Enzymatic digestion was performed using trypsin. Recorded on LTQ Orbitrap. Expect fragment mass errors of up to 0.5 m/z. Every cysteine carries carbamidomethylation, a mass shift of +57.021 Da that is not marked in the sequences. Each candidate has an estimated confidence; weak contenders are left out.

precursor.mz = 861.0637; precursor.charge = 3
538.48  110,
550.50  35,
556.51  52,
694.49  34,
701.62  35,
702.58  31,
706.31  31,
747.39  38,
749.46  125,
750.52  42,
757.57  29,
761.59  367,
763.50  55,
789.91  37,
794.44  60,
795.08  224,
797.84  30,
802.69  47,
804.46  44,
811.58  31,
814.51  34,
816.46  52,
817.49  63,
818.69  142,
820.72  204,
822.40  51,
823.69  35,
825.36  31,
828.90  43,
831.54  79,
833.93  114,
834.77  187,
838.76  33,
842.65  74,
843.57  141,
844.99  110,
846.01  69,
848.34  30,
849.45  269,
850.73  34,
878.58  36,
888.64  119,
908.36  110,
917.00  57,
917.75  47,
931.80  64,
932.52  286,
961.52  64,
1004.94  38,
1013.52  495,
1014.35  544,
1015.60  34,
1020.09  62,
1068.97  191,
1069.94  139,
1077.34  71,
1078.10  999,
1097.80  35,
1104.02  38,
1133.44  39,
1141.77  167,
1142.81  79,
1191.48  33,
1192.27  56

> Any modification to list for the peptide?
None.

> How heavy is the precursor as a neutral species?
Applying (m/z − 1.00728) × 3 yields 2580.169 Da.

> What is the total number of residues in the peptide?
Residues: 21.

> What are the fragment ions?
706.31 y11++, 749.46 y6, 750.52 y6 13C, 761.59 y18+++, 763.50 y12++, 844.99 y13++, 888.64 y14++, 908.36 b15-H2O++ or b15-NH3++, 961.52 y8, 1013.52 y16++, 1141.77 y18++

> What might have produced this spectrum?
EAVKQYSSYNFFRPDNEEAMR (99%)

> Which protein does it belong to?
6-phosphofructo-2-kinase/fructose-2, 6-biphosphatase 3 splice variant 2 (Pfkfb3, A7UAK5), residues 77 to 97.

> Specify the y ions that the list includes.
y6, y8, y11, y12, y13, y14, y16 and y18.